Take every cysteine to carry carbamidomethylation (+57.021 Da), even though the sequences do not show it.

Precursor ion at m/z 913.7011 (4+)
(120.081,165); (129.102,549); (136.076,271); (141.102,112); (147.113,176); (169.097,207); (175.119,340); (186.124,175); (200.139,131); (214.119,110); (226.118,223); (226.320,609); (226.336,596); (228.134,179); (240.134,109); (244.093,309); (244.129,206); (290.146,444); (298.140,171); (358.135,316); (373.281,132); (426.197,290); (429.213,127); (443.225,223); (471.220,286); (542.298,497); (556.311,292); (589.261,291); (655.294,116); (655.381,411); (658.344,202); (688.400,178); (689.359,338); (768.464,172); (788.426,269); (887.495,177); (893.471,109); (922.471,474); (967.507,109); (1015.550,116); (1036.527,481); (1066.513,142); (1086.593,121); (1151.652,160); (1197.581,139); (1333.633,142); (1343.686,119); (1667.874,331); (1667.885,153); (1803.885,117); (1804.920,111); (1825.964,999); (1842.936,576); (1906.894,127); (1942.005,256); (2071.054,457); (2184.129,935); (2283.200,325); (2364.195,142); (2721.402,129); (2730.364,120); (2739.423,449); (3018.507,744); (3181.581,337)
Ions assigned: y1 +R 175.119, y2 +D 290.146, y6 689.359, y7 +V 788.426, y8 +V 887.495, y9 +Q 1015.550, y10 +A 1086.593, y12 +QE 1343.686, y15 +PQV 1667.874, y16 +H 1804.920, y20 2364.195, y23 +LED 2721.402, y26 +PAE 3018.507, y27 +Y 3181.581, b3 +GGE 244.093, b4 +N 358.135, b5 +I 471.220, a5 443.225, int PAE 298.140, int PAELED 655.294, immonium F 120.081, immonium Y 136.076
Candidate: GGENIYPAELEDFFHKHPQVQEAQVVGVKDDR
How sure: 99%
Next best: n/a
Mods: none
Formula: C162H243N45O52
Mass error: -0.0 ppm
Explained intensity: 31%
Bonds covered: 16 of 31
Precursor neutral mass: 3650.775 Da
Apparently also in the isolation window: NVDKVLEVPPIVYLRQEQEEEGR (3+), giving b2 214.119, b5 556.311, y15 1842.936, y16 1942.005, y17 2071.054, y18 2184.129, y19 2283.200

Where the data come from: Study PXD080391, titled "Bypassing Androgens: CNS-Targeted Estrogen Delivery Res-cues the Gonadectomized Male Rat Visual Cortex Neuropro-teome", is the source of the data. The sample material stems from Rattus norvegicus. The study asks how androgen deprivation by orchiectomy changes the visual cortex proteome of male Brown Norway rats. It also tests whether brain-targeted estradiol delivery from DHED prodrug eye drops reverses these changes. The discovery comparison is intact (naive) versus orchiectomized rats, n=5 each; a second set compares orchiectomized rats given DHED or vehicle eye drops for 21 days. Sample conditions: strain: Brown Norway; material: visual cortex. Protein cleavage by trypsin. Instrument for these spectra: Orbitrap Exploris 480.